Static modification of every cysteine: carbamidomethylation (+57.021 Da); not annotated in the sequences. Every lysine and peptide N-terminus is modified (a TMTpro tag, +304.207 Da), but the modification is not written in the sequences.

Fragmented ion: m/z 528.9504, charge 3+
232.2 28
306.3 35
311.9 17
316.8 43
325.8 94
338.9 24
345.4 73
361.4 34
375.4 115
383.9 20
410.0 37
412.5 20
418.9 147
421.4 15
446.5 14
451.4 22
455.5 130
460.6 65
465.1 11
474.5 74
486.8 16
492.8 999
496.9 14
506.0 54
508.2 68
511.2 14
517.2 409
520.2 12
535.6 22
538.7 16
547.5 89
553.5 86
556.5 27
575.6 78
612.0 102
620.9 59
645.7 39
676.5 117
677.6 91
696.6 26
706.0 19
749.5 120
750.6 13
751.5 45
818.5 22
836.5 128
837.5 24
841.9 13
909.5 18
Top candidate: FTPVCTTELGR (99%)
Modified residues: only the fixed ones
Elemental formula: C63[13C]7H114N16[15N]2O21S
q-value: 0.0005
Neutral mass: 1583.829 Da
Peptide ends: one end was not made by the enzyme
Annotated peaks:
y9^2	517.2
y7^2	418.9
b5^2	455.5
y7	836.5
b4	749.5
y6	676.5
b4^2	375.4
b8-18^2	612.0
b3^2	325.8
b7-18^2	547.5
b2	553.5
y5	575.6
y4	474.5
y3	345.4
b8^2	620.9
b6^2	506.0
y7-18^2	410.0
y2	232.2
b7^2	556.5
y6^2	338.9
y7 isotope	837.5
y7-18	818.5
b4 isotope	750.6

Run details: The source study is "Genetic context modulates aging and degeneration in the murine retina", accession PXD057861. Source organism: Mus musculus. The digesting enzyme was trypsin. Run on Orbitrap Eclipse, fragmented with CID. Fragments were measured at unit resolution, so match them within 0.5 m/z.